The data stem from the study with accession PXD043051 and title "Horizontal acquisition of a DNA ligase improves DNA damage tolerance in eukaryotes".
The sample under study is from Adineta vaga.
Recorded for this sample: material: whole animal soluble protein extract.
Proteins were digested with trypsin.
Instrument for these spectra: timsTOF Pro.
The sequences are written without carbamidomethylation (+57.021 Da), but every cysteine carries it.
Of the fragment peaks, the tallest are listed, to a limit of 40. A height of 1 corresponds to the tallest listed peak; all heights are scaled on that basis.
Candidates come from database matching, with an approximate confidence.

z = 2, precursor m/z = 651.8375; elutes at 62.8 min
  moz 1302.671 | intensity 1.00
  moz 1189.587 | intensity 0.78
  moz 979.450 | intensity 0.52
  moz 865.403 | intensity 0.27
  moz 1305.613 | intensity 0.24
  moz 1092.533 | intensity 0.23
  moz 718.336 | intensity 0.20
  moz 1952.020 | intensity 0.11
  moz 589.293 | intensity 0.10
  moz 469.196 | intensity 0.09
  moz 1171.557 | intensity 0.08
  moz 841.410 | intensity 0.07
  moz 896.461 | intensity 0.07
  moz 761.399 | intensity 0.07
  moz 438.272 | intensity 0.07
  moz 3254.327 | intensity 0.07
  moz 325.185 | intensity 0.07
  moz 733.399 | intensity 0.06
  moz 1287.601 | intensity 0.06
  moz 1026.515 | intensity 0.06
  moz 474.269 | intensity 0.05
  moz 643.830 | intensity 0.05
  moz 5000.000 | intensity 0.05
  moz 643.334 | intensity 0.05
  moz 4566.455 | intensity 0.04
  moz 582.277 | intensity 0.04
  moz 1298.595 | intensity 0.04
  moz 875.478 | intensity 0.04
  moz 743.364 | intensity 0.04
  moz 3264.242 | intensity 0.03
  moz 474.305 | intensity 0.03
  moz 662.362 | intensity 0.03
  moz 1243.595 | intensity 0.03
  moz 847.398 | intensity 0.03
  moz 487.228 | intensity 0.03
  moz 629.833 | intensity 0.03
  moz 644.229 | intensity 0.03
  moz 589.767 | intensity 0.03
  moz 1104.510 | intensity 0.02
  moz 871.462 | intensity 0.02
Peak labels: 474.269 [y4] | 589.293 [y5] | 718.336 [y6] | 865.403 [y7] | 979.450 [y8] | 1092.533 [y9] | 1189.587 [y10] | 438.272 [b4] | 847.398 [y7-H2O] | 1302.671 [p] | 325.185 [PIN internal]
Top candidate: LPINFEDEIGR - 0.99
Modifications: none; Chemical formula: C58H91N15O19; Matched intensity: 67%; Cleavages seen: 7 of 10; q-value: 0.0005; Neutral mass: 1301.660 Da